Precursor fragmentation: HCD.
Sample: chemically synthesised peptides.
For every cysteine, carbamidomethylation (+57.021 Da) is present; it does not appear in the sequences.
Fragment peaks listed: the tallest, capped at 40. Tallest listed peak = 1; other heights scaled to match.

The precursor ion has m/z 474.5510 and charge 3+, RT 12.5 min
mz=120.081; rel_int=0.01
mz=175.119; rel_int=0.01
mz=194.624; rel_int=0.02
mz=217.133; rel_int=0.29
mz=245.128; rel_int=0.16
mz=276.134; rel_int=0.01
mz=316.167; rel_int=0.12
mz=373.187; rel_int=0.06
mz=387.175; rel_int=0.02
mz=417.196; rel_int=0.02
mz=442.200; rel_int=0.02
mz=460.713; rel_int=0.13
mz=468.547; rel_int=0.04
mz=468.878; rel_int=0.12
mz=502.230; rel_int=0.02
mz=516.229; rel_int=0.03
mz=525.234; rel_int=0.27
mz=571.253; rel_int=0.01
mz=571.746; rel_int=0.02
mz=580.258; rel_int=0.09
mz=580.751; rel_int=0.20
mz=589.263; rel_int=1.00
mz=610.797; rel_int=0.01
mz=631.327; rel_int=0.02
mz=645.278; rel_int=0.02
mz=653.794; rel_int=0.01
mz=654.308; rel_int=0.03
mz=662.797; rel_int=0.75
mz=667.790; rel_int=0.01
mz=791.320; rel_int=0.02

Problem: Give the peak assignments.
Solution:
- y_1, 175.119
- y_3^2+, 194.624
- y_5, 631.327
- y_5^2+, 316.167
- y_7^2+, 417.196
- y_8^2+, 460.713
- y_9^2+, 525.234
- y_11^2+, 662.797
- y_11^3+, 442.200
- b_2, 245.128
- b_3, 373.187
- b_4, 502.230
- b_5, 589.263
- b_7, 791.320
- y_9-18^2+, 516.229
- y_10-18^2+, 580.258
- y_10-17^2+, 580.751
- y_11-18^2+, 653.794
- b_5-18, 571.253
- a_2, 217.133
- prec-18^3+, 468.547
- prec-17^3+, 468.878
- internal FQ, 276.134
- imm F, 120.081

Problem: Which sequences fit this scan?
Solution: PFQESSDNEGRR
Posterior probability: 0.99